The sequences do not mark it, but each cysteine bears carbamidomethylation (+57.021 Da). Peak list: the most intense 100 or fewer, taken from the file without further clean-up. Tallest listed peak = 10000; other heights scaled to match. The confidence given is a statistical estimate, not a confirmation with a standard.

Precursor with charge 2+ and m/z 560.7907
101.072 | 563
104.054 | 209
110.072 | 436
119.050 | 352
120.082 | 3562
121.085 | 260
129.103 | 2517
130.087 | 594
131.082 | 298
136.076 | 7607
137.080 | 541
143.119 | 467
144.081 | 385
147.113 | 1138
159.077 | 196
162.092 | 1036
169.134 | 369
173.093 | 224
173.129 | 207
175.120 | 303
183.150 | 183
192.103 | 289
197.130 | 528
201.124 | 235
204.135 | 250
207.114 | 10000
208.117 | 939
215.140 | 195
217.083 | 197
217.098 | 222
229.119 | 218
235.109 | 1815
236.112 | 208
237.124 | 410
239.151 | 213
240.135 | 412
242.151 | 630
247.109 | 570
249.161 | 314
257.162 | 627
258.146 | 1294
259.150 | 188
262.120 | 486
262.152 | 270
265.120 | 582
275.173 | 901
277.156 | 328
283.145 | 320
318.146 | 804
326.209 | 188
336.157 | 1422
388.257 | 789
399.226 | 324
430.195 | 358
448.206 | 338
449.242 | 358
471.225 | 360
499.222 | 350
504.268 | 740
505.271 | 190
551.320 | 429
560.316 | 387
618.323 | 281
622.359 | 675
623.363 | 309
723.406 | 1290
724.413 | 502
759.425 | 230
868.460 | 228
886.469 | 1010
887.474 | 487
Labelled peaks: [(147.11, "y(1)"), (275.17, "y(2)"), (388.26, "y(3)"), (551.32, "y(4)"), (622.36, "y(5)"), (723.41, "y(6)"), (886.47, "y(7)"), (235.11, "b(2)"), (499.22, "b(4)"), (129.10, "y(1)-H2O"), (130.09, "y(1)-NH3"), (257.16, "y(2)-H2O"), (258.15, "y(2)-NH3"), (868.46, "y(7)-H2O"), (217.10, "b(2)-H2O"), (207.11, "a(2)"), (471.23, "a(4)"), (173.09, "internal TA"), (237.12, "internal YT-CO"), (242.15, "internal LQ"), (247.11, "internal YT-H2O"), (249.16, "internal YL-CO"), (265.12, "internal YT"), (277.16, "internal YL"), (318.15, "internal YTA-H2O"), (336.16, "internal YTA"), (449.24, "internal TAYL"), (101.07, "Imm-Q"), (120.08, "Imm-F"), (136.08, "Imm-Y"), (121.09, "Imm-F M+1"), (137.08, "Imm-Y M+1"), (208.12, "a(2) M+1"), (236.11, "b(2) M+1"), (259.15, "y(2)-NH3 M+1"), (623.36, "y(5) M+1"), (724.41, "y(6) M+1"), (887.47, "y(7) M+1")]
Possible identities:
* SFYTAYLQK	0.99
Chemical formula: C54H77N11O15; Error: +6.1 ppm; Share of listed intensity explained: 80%; Source protein: Sulfhydryl oxidase (QSOX1, A0A9L0S1K0); Location: 265-273; Neutral mass: 1119.567 Da

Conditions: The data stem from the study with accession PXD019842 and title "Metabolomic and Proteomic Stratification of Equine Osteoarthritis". Organism of origin: Equus caballus. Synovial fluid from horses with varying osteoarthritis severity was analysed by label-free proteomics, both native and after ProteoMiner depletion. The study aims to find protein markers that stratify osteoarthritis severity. The sample: material: synovial fluid; extract: ProteoMiner depleted. The proteins were cleaved with trypsin. Spectrometer: Q Exactive.